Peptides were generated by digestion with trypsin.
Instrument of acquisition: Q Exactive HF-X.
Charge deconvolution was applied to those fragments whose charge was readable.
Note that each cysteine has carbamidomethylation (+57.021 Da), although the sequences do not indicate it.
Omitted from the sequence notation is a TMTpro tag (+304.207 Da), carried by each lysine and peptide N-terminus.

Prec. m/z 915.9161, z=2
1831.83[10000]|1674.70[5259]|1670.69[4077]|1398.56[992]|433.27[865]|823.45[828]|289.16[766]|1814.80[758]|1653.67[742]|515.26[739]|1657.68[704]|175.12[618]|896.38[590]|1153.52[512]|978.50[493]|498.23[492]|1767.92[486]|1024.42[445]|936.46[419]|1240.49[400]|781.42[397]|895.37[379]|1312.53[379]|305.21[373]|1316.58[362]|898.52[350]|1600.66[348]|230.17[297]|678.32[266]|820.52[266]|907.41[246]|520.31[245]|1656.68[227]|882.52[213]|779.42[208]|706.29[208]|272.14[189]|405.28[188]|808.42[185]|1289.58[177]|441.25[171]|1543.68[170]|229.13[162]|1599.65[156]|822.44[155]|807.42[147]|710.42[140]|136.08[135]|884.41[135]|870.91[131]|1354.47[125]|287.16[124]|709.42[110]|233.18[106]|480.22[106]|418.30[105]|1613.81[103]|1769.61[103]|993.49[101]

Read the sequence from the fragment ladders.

Given a precursor m/z of 915.9161 and a charge of 2+, the neutral mass equals 1829.818 Da.

y series (read from the C-terminus; start 19.018, water plus a proton):
y1 175.12: +156.10 = R
y2 289.16: +114.04 = N
y4 515.26: +226.10 = a gap (could be E + P, in either order)
y5 678.32: +163.06 = Y
y7 895.37: +217.05 = a gap (could be C(+57.02) + G, in either order)
y8 1024.42: +129.05 = E
y10 1240.49: +216.07 = a gap (could be D + T, or E + S, in either order)
y12 1398.56: +158.07 = a gap (could be A + S, or G + T, in either order)
Intact peptide (MH+) less the final y ion: 432.26 = Q with the terminal +304.21

b ions in order from the N-terminus, measured from a proton (1.007):
b1 433.27: +432.26 = Q with the terminal +304.21
b2 520.31: +87.04 = S
b 807.42: +287.11 = a gap (could be T + W, in either order)
b 936.46: +129.04 = E
b 993.49: +57.03 = G
b 1153.52: +160.03 = C(+57.02)
b 1316.58: +163.06 = Y

Joining the ladders at b 520.31 and y 1240.49: 71.03 = A

Combined: QSA[gap 216.07]EGCY[gap 226.10]NR. These steps give only the mass of each gap.

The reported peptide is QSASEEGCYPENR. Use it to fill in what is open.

SE weighs 216.075, for the gap of 216.07.
PE weighs 226.095, for the gap of 226.10.
The peptide's calculated mass is 1829.817 Da.

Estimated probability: 0.99
Fragment assignments: immonium Y at 136.08; y1 at 175.12; y2-NH3 at 272.14; y2 at 289.16; intact tag at 305.21; a1 at 405.28; b1 at 433.27; y4-NH3 at 498.23; y4 at 515.26; b2 at 520.31; y5 at 678.32; a5 at 779.42; b5 at 807.42; y7 at 895.37; b6 at 936.46; b7 at 993.49; y8 at 1024.42; b8 at 1153.52; y10 at 1240.49; b9 at 1316.58; y12 at 1398.56